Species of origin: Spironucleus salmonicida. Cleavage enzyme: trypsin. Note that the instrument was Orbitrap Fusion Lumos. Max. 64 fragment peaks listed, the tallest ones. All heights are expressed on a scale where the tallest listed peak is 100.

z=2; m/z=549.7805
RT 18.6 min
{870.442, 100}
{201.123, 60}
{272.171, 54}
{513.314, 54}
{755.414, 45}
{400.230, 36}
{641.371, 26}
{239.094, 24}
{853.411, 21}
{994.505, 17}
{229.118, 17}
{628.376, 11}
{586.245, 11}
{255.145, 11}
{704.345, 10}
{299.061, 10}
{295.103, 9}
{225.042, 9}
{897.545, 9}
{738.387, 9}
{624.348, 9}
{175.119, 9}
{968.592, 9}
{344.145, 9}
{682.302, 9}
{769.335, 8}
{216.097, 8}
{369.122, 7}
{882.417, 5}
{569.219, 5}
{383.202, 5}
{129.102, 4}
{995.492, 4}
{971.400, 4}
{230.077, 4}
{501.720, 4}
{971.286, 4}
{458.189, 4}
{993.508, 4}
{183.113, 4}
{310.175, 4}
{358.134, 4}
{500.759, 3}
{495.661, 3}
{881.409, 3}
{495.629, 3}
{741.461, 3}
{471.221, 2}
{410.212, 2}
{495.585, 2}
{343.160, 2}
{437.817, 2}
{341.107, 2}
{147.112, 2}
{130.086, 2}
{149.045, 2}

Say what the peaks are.
y7 (870.44) | a2 (201.12) | y2 (272.17) | y4 (513.31) | y6 (755.41) | y3 (400.23) | y5 (641.37) | y7-NH3 (853.41) | b2 (229.12) | b5 (586.25) | y2-NH3 (255.15) | y6-NH3 (738.39) | y5-NH3 (624.35) | y1 (175.12) | b3 (344.15) | b6-NH3 (682.30) | b5-NH3 (569.22) | y3-NH3 (383.20) | int DN (230.08) | b4 (458.19) | int DNQ (358.13) | int LDNQ (471.22) | int LDN (343.16)

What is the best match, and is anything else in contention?
DLDNQIQPR, probability 0.99

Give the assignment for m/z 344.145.
m/z 344.145 is due to b3, that is, the first 3 residues (DLD), charge 1+.

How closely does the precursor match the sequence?
We calculate m/z 549.7805, so the error is -0.1 ppm.